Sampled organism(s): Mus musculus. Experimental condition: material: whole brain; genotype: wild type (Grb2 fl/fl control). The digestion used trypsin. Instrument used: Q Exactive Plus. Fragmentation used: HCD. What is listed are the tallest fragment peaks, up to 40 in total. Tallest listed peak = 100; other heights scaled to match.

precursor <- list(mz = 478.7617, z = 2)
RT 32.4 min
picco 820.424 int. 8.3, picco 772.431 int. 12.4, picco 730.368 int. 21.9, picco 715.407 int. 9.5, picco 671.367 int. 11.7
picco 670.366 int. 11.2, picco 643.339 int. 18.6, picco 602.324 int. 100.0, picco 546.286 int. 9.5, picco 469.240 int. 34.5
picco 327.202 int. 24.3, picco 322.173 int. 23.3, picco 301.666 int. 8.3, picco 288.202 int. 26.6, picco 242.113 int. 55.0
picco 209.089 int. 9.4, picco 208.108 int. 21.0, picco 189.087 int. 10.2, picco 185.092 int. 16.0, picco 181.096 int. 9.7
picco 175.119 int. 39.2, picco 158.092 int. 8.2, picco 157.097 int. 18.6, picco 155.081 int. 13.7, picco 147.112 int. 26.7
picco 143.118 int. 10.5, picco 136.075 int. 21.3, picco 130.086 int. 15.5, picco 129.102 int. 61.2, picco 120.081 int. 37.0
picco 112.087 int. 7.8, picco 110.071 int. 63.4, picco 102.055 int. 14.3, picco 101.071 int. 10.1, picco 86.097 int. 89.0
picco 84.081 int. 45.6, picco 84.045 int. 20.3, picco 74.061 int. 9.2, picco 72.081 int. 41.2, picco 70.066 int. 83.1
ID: SPGLPASTAR, high
Modifications: none | Precursor error: +0.2 ppm | Intensity explained: 45% | Cleavages seen: 4 of 9 | Protein match: Tau-tubulin kinase 1 (Ttbk1, Q6PCN3) | Residues: 1222-1231 | Species: Mus musculus | Precursor neutral mass: 955.509 Da
Explained peaks:
imm P	70.066
imm T	74.061
imm L/I	86.097
imm R-NH3	112.087
int. PG	155.081
a2	157.097
y1-NH3	158.092
y1	175.119
b2	185.092
int. ST	189.087
b3	242.113
y6²⁺	301.666
y6	602.324
y7	715.407
y8	772.431